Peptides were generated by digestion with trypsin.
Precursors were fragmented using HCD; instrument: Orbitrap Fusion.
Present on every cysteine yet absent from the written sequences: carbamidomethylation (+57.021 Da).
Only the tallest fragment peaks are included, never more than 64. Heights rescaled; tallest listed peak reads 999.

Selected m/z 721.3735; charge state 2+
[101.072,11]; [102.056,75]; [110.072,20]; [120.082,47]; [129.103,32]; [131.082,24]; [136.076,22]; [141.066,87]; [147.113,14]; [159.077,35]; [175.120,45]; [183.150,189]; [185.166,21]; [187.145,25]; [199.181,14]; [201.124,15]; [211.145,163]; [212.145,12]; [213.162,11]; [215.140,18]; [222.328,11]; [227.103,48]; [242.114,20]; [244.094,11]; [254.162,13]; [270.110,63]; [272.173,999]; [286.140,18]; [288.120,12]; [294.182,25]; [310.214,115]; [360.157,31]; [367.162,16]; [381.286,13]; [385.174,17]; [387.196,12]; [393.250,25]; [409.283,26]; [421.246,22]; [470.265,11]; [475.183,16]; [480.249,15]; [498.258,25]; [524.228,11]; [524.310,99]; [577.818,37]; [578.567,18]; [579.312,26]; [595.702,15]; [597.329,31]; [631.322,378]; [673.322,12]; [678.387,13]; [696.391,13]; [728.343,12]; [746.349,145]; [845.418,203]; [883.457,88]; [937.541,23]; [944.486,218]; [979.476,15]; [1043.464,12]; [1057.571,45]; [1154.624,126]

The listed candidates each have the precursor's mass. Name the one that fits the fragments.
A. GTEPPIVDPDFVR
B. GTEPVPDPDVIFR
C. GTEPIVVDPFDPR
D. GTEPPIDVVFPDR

C fits best. Matching b and y ions: 7 for A, 7 for B, 16 for C and 8 for D.

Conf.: firm
Assignments:
immonium E 102.056
immonium F 120.082
a2 131.082
b2-18 141.066
b2 159.077
y1 175.120
internal PI-28 183.150
internal IV-28 185.166
internal PI 211.145
internal IV 213.162
internal EP 227.103
y2-18 254.162
b3-18 270.110
y2 272.173
b3 288.120
internal PIV 310.214
internal DPF 360.157
b4-18 367.162
b4 385.174
y3 387.196
internal PIVV 409.283
a5 470.265
internal DPFD 475.183
b5-18 480.249
b5 498.258
internal PIVVD 524.310
y10^2 577.818
b6-18 579.312
b6 597.329
y5 631.322
b7-18 678.387
b7 696.391
y6-18 728.343
y6 746.349
y7 845.418
y8 944.486
y9 1057.571
y10 1154.624